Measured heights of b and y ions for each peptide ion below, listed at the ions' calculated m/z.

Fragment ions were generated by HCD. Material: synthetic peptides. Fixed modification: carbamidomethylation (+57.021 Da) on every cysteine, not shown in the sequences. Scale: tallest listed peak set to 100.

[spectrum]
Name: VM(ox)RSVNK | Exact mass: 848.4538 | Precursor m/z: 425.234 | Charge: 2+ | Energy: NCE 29
#	Ion m/z	relative abundance	assignment
1	147.113	100	y1
2	247.111	3	b2
3	261.156	41	y2
4	352.181	5	b6^2
5	490.244	20	b4
6	589.313	49	b5
7	603.357	17	y5
8	703.356	56	b6
9	750.393	20	y6

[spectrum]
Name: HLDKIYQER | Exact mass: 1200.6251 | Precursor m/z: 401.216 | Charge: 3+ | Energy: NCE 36
#	Ion m/z	relative abundance	assignment
1	175.119	39	y1
2	247.640	1	b4^2
3	251.150	61	b2
4	298.145	1	y4^2
5	304.162	16	y2
6	366.177	22	b3
7	418.735	1	y6^2
8	432.220	42	y3
9	494.272	12	b4
10	595.283	100	y4
11	607.356	1	b5
12	708.367	23	y5
13	836.462	4	y6
14	951.489	3	y7

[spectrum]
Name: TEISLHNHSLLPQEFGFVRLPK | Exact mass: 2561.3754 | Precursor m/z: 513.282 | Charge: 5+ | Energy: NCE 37
#	Ion m/z	relative abundance	assignment
1	147.113	14	y1
2	231.098	100	b2
3	244.166	47	y2
4	340.502	5	b9^3
5	344.182	8	b3
6	357.250	7	y3
7	380.247	8	y6^2
8	408.758	24	y7^2
9	431.214	8	b4
10	439.915	22	y11^3
11	466.733	38	b8^2
12	482.292	29	y8^2
13	510.249	83	b9^2
14	513.351	45	y4
15	546.814	17	y9^2
16	566.791	24	b10^2
17	610.843	11	y10^2
18	612.419	36	y5
19	623.333	15	b11^2
20	659.369	31	y11^2
21	681.357	5	b6
22	759.488	16	y6
23	795.400	7	b7
24	816.509	71	y7
25	963.577	38	y8
26	1019.490	8	b9
27	1092.620	26	y9
28	1132.575	3	b10
29	1220.679	7	y10
30	1245.659	4	b11

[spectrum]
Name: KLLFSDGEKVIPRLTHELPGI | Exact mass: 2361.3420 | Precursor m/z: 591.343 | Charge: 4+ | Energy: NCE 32
#	Ion m/z	relative abundance	assignment
1	132.102	7	y1
2	189.123	3	y2
3	242.186	5	b2
4	286.176	100	y3
5	355.270	4	b3
6	399.260	3	y4
7	443.259	1	b12^3
8	491.636	1	y13^3
9	502.339	2	b4
10	509.782	1	b9^2
11	553.658	1	y15^3
12	559.316	4	b10^2
13	566.670	1	b15^3
14	566.827	1	y10^2
15	589.371	1	b5
16	592.000	1	y16^3
17	612.356	12	b16^3
18	615.858	3	b11^2
19	623.369	1	y11^2
20	655.370	51	b17^3
21	664.385	1	b12^2
22	670.034	1	y18^3
23	672.904	1	y12^2
24	693.065	17	b18^3
25	704.398	3	b6
26	707.728	1	y19^3
27	725.416	1	b19^3
28	736.951	1	y13^2
29	744.423	2	b20^3
30	745.423	2	y20^3
31	761.419	1	b7
32	766.409	1	y7
33	798.977	1	b14^2
34	829.983	1	y15^2
35	849.501	2	b15^2
36	887.497	1	y16^2
37	890.462	2	b8
38	918.031	3	b16^2
39	931.013	1	y17^2
40	982.552	6	b17^2
41	1004.547	1	y18^2
42	1018.557	1	b9
43	1039.094	1	b18^2
44	1117.625	1	b10
45	1117.631	1	y20^2
46	1132.647	1	y10
47	1230.709	1	b11

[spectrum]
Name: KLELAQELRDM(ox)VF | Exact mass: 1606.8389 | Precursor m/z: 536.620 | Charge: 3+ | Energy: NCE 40
#	Ion m/z	relative abundance	assignment
1	166.086	100	y1
2	242.186	11	b2
3	265.155	4	y2
4	371.229	18	b3
5	484.313	30	b4
6	541.322	3	b9^2
7	555.350	21	b5
8	598.835	57	b10^2
9	619.316	6	y10^2
10	672.353	19	b11^2
11	796.402	12	y6
12	812.451	4	b7
13	925.445	5	y7

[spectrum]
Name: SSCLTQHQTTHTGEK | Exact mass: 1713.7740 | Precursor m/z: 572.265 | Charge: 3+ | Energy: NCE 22
#	Ion m/z	relative abundance	assignment
1	175.071	25	b2
2	335.102	8	b3
3	448.186	6	b4
4	519.752	10	y9^2
5	583.781	10	y10^2
6	634.305	46	y11^2
7	690.847	49	y12^2
8	770.862	100	y13^2
9	773.379	4	y7
10	784.842	10	b14^2
11	814.378	9	y14^2

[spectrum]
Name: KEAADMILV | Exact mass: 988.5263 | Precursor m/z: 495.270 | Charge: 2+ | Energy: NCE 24
#	Ion m/z	relative abundance	assignment
1	118.086	18	y1
2	231.170	32	y2
3	323.647	1	b6^2
4	329.182	1	b3
5	344.254	1	y3
6	380.189	9	b7^2
7	400.219	1	b4
8	436.731	6	b8^2
9	515.246	3	b5
10	646.286	22	b6
11	759.371	100	b7
12	872.455	42	b8

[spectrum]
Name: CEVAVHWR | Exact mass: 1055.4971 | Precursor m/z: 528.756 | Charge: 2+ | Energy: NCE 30
#	Ion m/z	relative abundance	assignment
1	175.119	17	y1
2	290.081	87	b2
3	299.166	3	y4^2
4	334.685	7	y5^2
5	361.198	25	y2
6	384.219	14	y6^2
7	389.149	36	b3
8	448.741	2	y7^2
9	460.186	18	b4
10	498.257	53	y3
11	559.254	3	b5
12	597.326	40	y4
13	668.363	100	y5
14	696.313	5	b6
15	767.431	92	y6
16	882.393	2	b7
17	896.474	13	y7